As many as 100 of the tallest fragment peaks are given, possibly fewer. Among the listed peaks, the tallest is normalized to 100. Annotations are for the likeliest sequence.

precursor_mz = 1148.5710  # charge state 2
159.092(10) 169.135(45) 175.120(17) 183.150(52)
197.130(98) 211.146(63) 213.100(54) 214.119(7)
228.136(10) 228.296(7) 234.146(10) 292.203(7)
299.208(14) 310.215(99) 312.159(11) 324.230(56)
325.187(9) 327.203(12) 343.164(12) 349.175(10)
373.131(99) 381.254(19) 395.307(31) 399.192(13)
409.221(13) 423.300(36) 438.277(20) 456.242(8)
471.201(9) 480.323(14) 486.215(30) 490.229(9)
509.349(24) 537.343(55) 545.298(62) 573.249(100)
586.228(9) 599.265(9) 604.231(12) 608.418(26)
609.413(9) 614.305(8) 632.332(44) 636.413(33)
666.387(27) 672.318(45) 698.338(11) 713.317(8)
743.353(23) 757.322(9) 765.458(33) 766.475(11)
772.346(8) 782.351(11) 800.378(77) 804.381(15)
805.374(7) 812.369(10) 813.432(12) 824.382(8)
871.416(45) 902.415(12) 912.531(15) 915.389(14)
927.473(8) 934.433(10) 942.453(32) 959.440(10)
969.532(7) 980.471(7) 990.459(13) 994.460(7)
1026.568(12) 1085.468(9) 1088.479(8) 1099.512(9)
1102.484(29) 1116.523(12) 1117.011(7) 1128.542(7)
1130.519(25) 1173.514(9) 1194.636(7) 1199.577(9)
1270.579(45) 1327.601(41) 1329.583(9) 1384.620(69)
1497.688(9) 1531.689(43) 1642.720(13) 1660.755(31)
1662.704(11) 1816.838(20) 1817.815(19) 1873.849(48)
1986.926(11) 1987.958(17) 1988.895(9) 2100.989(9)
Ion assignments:
ion	m/z
a2	169.135
internal PI-CO	183.150
b2	197.130
internal PI	211.146
y2	213.100
internal GGV	214.119
internal IGG	228.136
b3-H2O	292.203
b3	310.215
internal PII	324.230
internal IGGV	327.203
internal GGVE	343.164
y3	373.131
internal PIIG	381.254
a4	395.307
b4	423.300
internal PIIGG	438.277
b5	480.323
y4	486.215
a6	509.349
b6	537.343
y5	573.249
a7	608.418
b7	636.413
y6	672.318
y7	743.353
b8	765.458
y8	800.378
y9	871.416
b9	912.531
y10	942.453
b11	1026.568
y11	1102.484
y12	1173.514
y13	1270.579
y14	1327.601
y15	1384.620
y16	1531.689
y17-H2O	1642.720
y19	1816.838
y20	1873.849
y21	1986.926
Best match: VPIIGGVEFGGPAC(cam)AAGAVSIC(cam)GH
How sure: 99%
Could also be: nothing close
Modifications: carbamidomethylation on C14 and carbamidomethylation on C22
Molecular formula: C100H158N28O30S2
Precursor error: +5.9 ppm
Intensity explained: 69%
Cleavages seen: 21 of 23
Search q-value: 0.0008
Neutral mass: 2295.127 Da
Order not fixed by the main ion series: V1-P2, G23-H24

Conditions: The sample was taken from Bombyx mori. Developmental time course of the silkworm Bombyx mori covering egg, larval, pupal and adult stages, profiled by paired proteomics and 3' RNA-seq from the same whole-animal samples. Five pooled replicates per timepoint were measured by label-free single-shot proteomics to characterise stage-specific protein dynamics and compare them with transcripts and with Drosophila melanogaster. For digestion, trypsin was used. Note that the data were acquired on Orbitrap Exploris 480 with HCD fragmentation.